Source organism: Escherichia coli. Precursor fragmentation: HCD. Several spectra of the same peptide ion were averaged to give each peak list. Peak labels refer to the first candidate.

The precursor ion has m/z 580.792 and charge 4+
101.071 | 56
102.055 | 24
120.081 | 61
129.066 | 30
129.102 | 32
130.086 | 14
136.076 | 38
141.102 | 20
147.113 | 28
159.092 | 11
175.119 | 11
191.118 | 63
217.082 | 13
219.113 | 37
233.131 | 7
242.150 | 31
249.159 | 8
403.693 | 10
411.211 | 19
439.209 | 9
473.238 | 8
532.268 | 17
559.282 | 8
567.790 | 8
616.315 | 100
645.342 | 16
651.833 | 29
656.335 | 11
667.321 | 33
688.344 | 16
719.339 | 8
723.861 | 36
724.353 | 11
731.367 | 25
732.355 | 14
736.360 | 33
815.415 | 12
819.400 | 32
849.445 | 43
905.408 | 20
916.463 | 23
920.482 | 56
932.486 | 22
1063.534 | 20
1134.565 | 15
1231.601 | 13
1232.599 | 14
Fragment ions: 147.113 (y1), 473.238 (y4), 815.415 (y6), 916.463 (y7), 1063.534 (y8), 532.268 (y8²⁺), 1134.565 (y9), 567.790 (y9²⁺), 1231.601 (y10), 616.315 (y10²⁺), 411.211 (y10³⁺), 651.833 (y11²⁺), 645.342 (y16³⁺), 688.344 (y17³⁺), 731.367 (y18³⁺), 129.066 (b2), 905.408 (b8), 129.102 (y1-H2O), 130.086 (y1-NH3), 559.282 (y9-NH3²⁺), 101.071 (a2), 191.118 (internal AF-CO), 219.113 (internal AF), 102.055 (imm(E)), 120.081 (imm(F)), 136.076 (imm(Y)), 159.092 (imm(W)), 1232.599 (y10 iso1)
Matches:
1. GAEEQRYAIAPAFTWRPNDK (0.99)
Modifications: none | Monoisotopic mass: 2319.1396 Da | Intensity explained: 65% | Residues whose order the peaks leave open: G1-A2, Q5-A8, W15-R16, P17-D19